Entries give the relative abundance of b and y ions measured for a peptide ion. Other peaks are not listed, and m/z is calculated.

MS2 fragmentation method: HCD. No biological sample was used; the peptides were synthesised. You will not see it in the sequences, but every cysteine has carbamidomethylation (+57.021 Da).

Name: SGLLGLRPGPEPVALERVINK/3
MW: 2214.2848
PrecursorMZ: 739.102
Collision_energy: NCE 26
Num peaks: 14
258.145 749 b3
261.156 250 y2
569.851 500 y10 2+
697.436 250 b7
759.936 125 y14 2+
871.536 125 y7
894.528 125 y16 2+
923.039 999 y17 2+
942.573 375 y8
978.075 250 b19 2+
979.581 500 y18 2+
1035.097 250 b20 2+
1077.605 375 b11
1138.694 125 y10

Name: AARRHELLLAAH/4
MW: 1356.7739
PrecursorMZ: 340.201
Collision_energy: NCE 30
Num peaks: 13
156.077 639 y1
206.121 10 y4 2+
227.114 190 y2
228.146 10 b4 2+
241.133 30 b6 3+
278.828 20 b7 3+
296.675 240 b5 2+
298.151 230 y3
361.196 999 b6 2+
411.235 130 y4
417.738 440 b7 2+
455.284 60 b4
474.280 260 b8 2+

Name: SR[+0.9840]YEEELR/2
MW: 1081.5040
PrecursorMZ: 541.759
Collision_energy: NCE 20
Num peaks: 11
175.119 50 y1
245.124 380 b2
288.203 70 y2
408.188 90 b3
417.246 60 y3
419.701 260 y6 2+
498.243 30 y7 2+
537.230 20 b4
546.288 150 y4
675.331 280 y5
838.394 999 y6

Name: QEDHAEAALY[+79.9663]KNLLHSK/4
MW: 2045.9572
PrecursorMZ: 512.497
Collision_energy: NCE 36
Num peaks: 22
147.113 390 y1
186.106 50 y3 2+
234.145 879 y2
255.601 50 b4 2+
291.119 40 b5 2+
371.204 999 y3
373.135 60 b3
399.213 150 y9 3+
420.259 70 y7 2+
484.288 420 y4
510.194 50 b4
541.773 589 y8 2+
597.293 40 y15 3+
597.372 320 y5
598.315 450 y9 2+
633.834 360 y10 2+
669.352 170 y11 2+
711.415 509 y6
769.392 70 y13 2+
839.510 310 y7
852.348 50 b8
1082.539 200 y8

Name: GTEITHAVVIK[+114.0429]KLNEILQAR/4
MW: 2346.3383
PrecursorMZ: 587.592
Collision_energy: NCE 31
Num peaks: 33
159.076 230 b2
175.119 60 y1
244.153 20 y4 2+
246.156 30 y2
288.119 60 b3
300.695 20 y5 2+
374.215 120 y3
480.628 50 y11 3+
487.299 310 y4
513.651 40 y12 3+
542.827 60 y9 2+
583.328 330 b15 3+
600.383 130 y5
616.039 210 y15 3+
649.721 330 y16 3+
663.896 240 y10 2+
687.416 370 y17 3+
710.347 70 b7
720.438 310 y11 2+
725.083 340 b19 3+
729.425 70 y6
730.430 999 y18 3+
769.972 360 y12 2+
809.415 80 b8
819.507 200 y13 2+
843.468 160 y7
855.025 240 y14 2+
874.489 50 b15 2+
908.484 50 b9
923.555 40 y15 2+
956.552 110 y8
974.079 30 y16 2+
1084.647 60 y9